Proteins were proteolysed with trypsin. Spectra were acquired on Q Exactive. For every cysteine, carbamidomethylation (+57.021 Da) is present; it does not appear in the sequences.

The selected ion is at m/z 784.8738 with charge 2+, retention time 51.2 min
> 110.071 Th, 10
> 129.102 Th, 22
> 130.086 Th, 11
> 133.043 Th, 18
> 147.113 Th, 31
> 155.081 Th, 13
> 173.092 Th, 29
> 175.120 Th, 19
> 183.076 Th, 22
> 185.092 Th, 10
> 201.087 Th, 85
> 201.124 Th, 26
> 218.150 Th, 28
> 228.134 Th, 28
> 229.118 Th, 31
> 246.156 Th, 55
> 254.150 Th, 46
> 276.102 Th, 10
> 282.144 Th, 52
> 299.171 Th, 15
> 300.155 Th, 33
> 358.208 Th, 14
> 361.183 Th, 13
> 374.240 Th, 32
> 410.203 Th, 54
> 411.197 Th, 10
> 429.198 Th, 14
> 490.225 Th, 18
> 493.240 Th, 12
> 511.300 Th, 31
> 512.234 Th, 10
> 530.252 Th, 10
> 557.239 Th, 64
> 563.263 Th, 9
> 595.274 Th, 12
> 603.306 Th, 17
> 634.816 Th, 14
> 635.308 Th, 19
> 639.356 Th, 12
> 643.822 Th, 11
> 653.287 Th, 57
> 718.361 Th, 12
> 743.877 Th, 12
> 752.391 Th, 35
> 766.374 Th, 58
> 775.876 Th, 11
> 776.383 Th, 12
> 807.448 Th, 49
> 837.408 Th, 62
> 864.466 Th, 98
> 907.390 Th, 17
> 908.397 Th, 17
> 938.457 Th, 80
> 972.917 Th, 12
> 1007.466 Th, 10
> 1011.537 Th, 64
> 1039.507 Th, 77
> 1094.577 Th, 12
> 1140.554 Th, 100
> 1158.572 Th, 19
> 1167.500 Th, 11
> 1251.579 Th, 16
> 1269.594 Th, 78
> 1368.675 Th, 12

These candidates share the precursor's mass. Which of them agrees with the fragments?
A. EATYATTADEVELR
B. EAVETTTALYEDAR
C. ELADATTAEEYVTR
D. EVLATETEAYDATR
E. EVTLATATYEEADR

Option B.

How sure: 0.99
Identified fragments: 1140.554: y10 | 201.087: b2 | 938.457: y8 | 1269.594: y11 | 1039.507: y9 | 837.408: y7 | 766.374: y6 | 653.287: y5 | 246.156: y2 | 410.203: y7-H2O++ | 282.144: b3-H2O | 300.155: b3 | 229.118: internal VE | 173.092: a2 | 201.124: internal VE-CO | 183.076: b2-H2O | 175.120: y1 | 635.308: y11++ | 490.225: y4 | 1251.579: y11-H2O | 429.198: b4 | 361.183: y3 | 776.383: precursor-H2O++ 13C | 1368.675: y12 | 775.876: precursor-H2O++ | 512.234: b5-H2O | 530.252: b5